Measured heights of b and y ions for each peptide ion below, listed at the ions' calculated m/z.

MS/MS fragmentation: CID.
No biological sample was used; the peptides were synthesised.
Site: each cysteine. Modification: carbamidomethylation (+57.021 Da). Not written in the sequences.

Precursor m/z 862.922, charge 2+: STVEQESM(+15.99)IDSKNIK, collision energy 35
589.367, 1000 = y5
1051.545, 807 = y9
817.478, 608 = y7
704.394, 602 = y6
1180.588, 511 = y10
719.348, 499 = y12++
768.882, 460 = y13++
819.406, 449 = y14++
1578.732, 330 = b14
654.827, 324 = y11++
676.306, 300 = b12++
674.299, 297 = b6
374.240, 287 = y3
1136.478, 266 = b10
789.869, 235 = b14++
733.327, 206 = b13++
1308.646, 200 = y11
1021.451, 192 = b9
1437.689, 185 = y12
964.513, 172 = y8
526.276, 172 = y9++
545.257, 117 = b5
761.331, 110 = b7
1351.605, 109 = b12
1465.647, 108 = b13
417.198, 106 = b4
288.155, 101 = b3
908.367, 97 = b8
502.335, 64 = y4
409.243, 48 = y7++
1223.510, 42 = b11
1536.757, 32 = y13
260.197, 28 = y2

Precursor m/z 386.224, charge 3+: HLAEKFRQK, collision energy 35
510.303, 1000 = y8++
453.761, 891 = y7++
251.150, 676 = b2
353.722, 472 = y5++
451.230, 460 = b4
578.341, 334 = y4
289.674, 319 = y4++
505.780, 295 = b8++
579.325, 200 = b5
441.751, 128 = b7++
322.187, 120 = b3
431.272, 115 = y3
363.700, 75 = b6++
147.113, 58 = y1
138.089, 45 = y2++
418.243, 35 = y6++
706.436, 33 = y5
226.119, 20 = b4++
275.171, 15 = y2
835.478, 8 = y6
216.140, 5 = y3++
882.494, 4 = b7
906.516, 3 = y7
726.393, 3 = b6
126.079, 1 = b2++

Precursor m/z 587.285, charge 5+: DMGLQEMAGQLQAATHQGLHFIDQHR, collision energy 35
710.031, 1000 = y19+++
674.281, 348 = b6
533.283, 338 = y8++
805.322, 243 = b7
753.711, 187 = y20+++
668.347, 152 = y5
876.359, 97 = b8
520.599, 92 = y13+++
545.239, 84 = b5
1061.439, 70 = b10
440.236, 67 = y3
561.794, 59 = y9++
831.727, 58 = b23+++
496.920, 56 = y12+++
417.180, 55 = b4
417.551, 55 = y10+++
304.096, 49 = b3
780.395, 48 = y13++
839.412, 46 = y22+++
247.075, 44 = b2
815.416, 38 = y6
815.914, 38 = y14++
694.353, 37 = y11++
555.263, 33 = y4
476.741, 29 = y7++
463.237, 25 = y11+++
933.380, 19 = b9
312.178, 16 = y2
408.212, 15 = y6++
793.384, 12 = b22+++
220.622, 11 = y3++
934.425, 11 = b18++
686.352, 8 = y18+++
175.119, 6 = y1
667.345, 6 = y17+++
374.865, 5 = y9+++
272.477, 5 = y6+++
1174.523, 5 = b11
952.475, 4 = y7
1000.514, 3 = y17++
936.485, 3 = y16++
1064.543, 3 = y19++
318.163, 3 = y7+++
278.135, 3 = y4++
1059.496, 2 = b20++
990.967, 2 = b19++
1065.559, 2 = y8
223.454, 1 = y5+++
1122.580, 1 = y9
939.794, 1 = y25+++
1258.614, 1 = y22++

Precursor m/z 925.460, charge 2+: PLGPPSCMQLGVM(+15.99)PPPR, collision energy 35
791.881, 1000 = y14++
820.391, 628 = y15++
466.277, 402 = y4
882.487, 263 = y8
769.403, 248 = y7
613.313, 229 = y5
1384.642, 164 = b13
1237.607, 118 = b12
549.303, 98 = b6
1010.545, 90 = y9
1141.586, 78 = y10
743.354, 76 = y13++
840.374, 71 = b8
1081.517, 68 = b10
876.933, 64 = y16++
1485.701, 64 = y13
712.381, 63 = y6
1301.616, 47 = y11
709.334, 46 = b7
369.224, 34 = y3
968.433, 33 = b9
1388.648, 32 = y12
1138.538, 25 = b11
1582.754, 23 = y14
571.296, 21 = y10++
365.218, 18 = b4
1639.775, 18 = y15
462.271, 15 = b5
1578.748, 12 = b15
694.828, 12 = y12++
651.312, 11 = y11++
272.172, 10 = y2
1675.800, 9 = b16
268.166, 7 = b3
1481.695, 4 = b14

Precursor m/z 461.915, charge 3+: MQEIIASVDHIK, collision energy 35
562.774, 1000 = b10++
562.819, 1000 = y10++
626.848, 640 = y11++
619.316, 300 = b11++
698.383, 278 = y6
385.214, 245 = y7++
769.420, 228 = y7
512.283, 213 = y4
260.106, 206 = b2
260.197, 206 = y2
349.695, 204 = y6++
502.233, 200 = b4
615.317, 182 = b5
611.351, 155 = y5
498.298, 106 = y9++
441.756, 87 = y8++
389.149, 81 = b3
397.256, 55 = y3
686.354, 53 = b6
882.504, 48 = y8
306.179, 46 = y5++
147.113, 27 = y1
773.386, 24 = b7
199.132, 20 = y3++
995.588, 9 = y9
256.645, 9 = y4++
1124.541, 7 = b10
1124.631, 7 = y10
987.482, 2 = b9
872.455, 1 = b8

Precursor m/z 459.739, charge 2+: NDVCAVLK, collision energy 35
689.401, 1000 = y6
590.333, 798 = y5
230.077, 464 = b2
329.146, 439 = b3
260.197, 126 = y2
430.302, 108 = y4
772.366, 86 = b7
804.428, 62 = y7
147.113, 59 = y1
659.282, 58 = b6
359.265, 42 = y3
345.204, 40 = y6++
402.718, 36 = y7++
489.176, 34 = b4
560.213, 15 = b5
295.670, 13 = y5++

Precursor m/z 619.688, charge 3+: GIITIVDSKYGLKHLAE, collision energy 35
843.975, 1000 = y15++
787.433, 807 = y14++
680.367, 482 = y12++
855.501, 318 = b16++
736.909, 300 = y13++
819.983, 180 = b15++
573.319, 127 = y10++
630.833, 73 = y11++
630.864, 73 = b12++
385.245, 61 = b4
597.336, 58 = y5
597.397, 58 = b6
284.197, 48 = b3
498.329, 38 = b5
767.441, 37 = y7
930.504, 34 = y8
574.322, 33 = b11++
469.241, 27 = y4
763.440, 27 = b14++
465.756, 26 = y8++
529.803, 26 = y9++
927.551, 24 = b9
545.811, 22 = b10++
799.456, 20 = b8
219.098, 16 = y2
710.420, 14 = y6
384.224, 12 = y7++
712.424, 12 = b7
1090.614, 12 = b10
332.182, 11 = y3
464.279, 10 = b9++
1145.631, 7 = y10
1147.636, 6 = b11
355.713, 5 = y6++
1260.658, 5 = y11
1260.720, 5 = b12
900.517, 4 = y16++
299.171, 4 = y5++
1058.599, 3 = y9
235.124, 2 = y4++
1359.727, 1 = y12
1388.815, 1 = b13
1472.811, 1 = y13

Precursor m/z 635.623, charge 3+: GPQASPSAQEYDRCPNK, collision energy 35
732.830, 1000 = y12++
811.865, 985 = y14++
776.346, 810 = y13++
875.894, 290 = y15++
441.209, 109 = b5
354.177, 56 = b4
674.340, 54 = y5
337.674, 53 = y5++
605.269, 49 = y9++
625.294, 46 = b7
684.304, 41 = y11++
283.140, 40 = b3
518.239, 30 = y4
476.719, 29 = y7++
879.879, 28 = b16++
541.240, 28 = y8++
395.187, 23 = y6++
789.367, 18 = y6
358.208, 16 = y3
261.156, 15 = y2
824.390, 15 = b9
774.331, 14 = b14++
953.432, 12 = b10
694.315, 12 = b13++
952.431, 12 = y7
1231.523, 11 = b12
640.788, 10 = y10++
822.857, 8 = b15++
538.262, 8 = b6
924.421, 5 = y16++
696.331, 5 = b8
1081.473, 5 = y8
1209.532, 3 = y9
1116.496, 1 = b11

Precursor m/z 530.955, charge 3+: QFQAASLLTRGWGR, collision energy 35
523.299, 1000 = y9++
558.812, 880 = b10++
558.817, 880 = y10++
594.336, 571 = y11++
658.365, 546 = y12++
366.699, 178 = y6++
479.783, 146 = y8++
423.241, 145 = y7++
475.230, 126 = b4
475.241, 126 = y4
276.134, 57 = b2
418.220, 44 = y3
316.175, 42 = y5++
232.140, 36 = y2
731.899, 34 = y13++
680.362, 23 = b12++
404.193, 21 = b3
732.390, 20 = y6
708.873, 19 = b13++
546.267, 17 = b5
238.124, 14 = y4++
633.299, 13 = b6
746.383, 11 = b7
175.119, 10 = y1
631.342, 7 = y5
845.474, 4 = y7
859.467, 3 = b8

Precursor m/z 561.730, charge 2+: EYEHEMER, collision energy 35
701.304, 1000 = y5
351.155, 671 = y5++
435.202, 657 = y3
830.346, 600 = y6
497.208, 517 = y7++
415.677, 388 = y6++
175.119, 286 = y1
948.340, 248 = b7
564.245, 213 = y4
304.162, 194 = y2
688.257, 154 = b5
293.113, 87 = b2
819.298, 79 = b6
422.156, 69 = b3
993.409, 66 = y7
344.632, 6 = b5++
410.153, 5 = b6++
280.111, 2 = b4++

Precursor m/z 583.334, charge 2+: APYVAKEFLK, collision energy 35
547.816, 1000 = y9++
499.289, 632 = y8++
735.440, 577 = y6
834.508, 380 = y7
997.572, 371 = y8
1019.556, 301 = b9
664.403, 193 = y5
332.160, 152 = b3
431.229, 151 = b4
536.308, 127 = y4
502.266, 105 = b5
407.265, 105 = y3
906.472, 80 = b8
759.404, 71 = b7
630.361, 49 = b6
260.197, 28 = y2
510.282, 22 = b9++
169.097, 17 = b2
417.758, 10 = y7++
368.224, 10 = y6++
1094.625, 8 = y9
453.740, 6 = b8++
380.205, 2 = b7++

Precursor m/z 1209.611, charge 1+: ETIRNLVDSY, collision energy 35
941.505, 1000 = b8
1080.568, 72 = y9
1028.537, 54 = b9
826.478, 28 = b7
500.283, 24 = b4
710.336, 13 = y6
727.410, 13 = b6
614.326, 12 = b5
979.521, 9 = y8
866.437, 7 = y7
596.293, 3 = y5
483.209, 3 = y4